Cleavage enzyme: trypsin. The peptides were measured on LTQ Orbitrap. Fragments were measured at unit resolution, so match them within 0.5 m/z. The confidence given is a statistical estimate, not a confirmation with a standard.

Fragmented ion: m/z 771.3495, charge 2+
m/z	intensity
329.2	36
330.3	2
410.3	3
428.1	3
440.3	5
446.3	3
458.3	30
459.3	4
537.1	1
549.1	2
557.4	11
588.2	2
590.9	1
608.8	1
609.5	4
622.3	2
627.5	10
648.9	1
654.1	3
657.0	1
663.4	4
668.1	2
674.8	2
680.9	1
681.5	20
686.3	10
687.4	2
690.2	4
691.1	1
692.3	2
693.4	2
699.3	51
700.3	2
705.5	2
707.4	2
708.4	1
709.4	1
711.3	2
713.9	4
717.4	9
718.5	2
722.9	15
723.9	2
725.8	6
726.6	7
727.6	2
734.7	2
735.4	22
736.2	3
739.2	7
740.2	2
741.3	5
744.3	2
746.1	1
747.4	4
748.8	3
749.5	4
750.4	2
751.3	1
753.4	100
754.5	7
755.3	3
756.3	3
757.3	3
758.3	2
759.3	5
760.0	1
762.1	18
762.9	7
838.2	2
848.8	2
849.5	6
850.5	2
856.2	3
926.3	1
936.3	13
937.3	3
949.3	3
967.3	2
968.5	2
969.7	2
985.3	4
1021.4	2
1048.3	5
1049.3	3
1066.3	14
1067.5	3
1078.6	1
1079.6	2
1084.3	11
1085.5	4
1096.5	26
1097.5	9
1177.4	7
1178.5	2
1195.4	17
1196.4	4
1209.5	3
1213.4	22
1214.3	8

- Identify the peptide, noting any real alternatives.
  ASSSIC[Carbamidomethyl]SYEVEPGR, 99%

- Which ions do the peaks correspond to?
  * 329.2 = y3
* 458.3 = y4
* 557.4 = y5
* 686.3 = y6
* 849.5 = y7
* 936.3 = y8
* 1096.5 = y9
* 1209.5 = y10
* 446.3 = b5
* 856.2 = b8
* 985.3 = b9
* 1084.3 = b10
* 1213.4 = b11
* 440.3 = y4-H2O
* 428.1 = b5-H2O
* 588.2 = b6-H2O
* 967.3 = b9-H2O
* 1066.3 = b10-H2O
* 1195.4 = b11-H2O
* 762.1 = p-H2O(2+)
* 459.3 = y4 13C
* 687.4 = y6 13C
* 850.5 = y7 13C
* 937.3 = y8 13C
* 1067.5 = b10-H2O 13C
* 1085.5 = b10 13C
* 1097.5 = y9 13C
* 1196.4 = b11-H2O 13C
* 1214.3 = b11 13C

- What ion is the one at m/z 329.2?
  The identity of the m/z 329.2 peak is y3: the last 3 residues (PGR), charge 1+.

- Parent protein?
  Uncharacterized transcriptional regulatory protein YLL054C (YLL054C, Q12244), residues 37 to 50.

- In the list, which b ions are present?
  b5, b8, b9, b10 and b11.

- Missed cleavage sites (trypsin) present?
  Missed cleavages: none.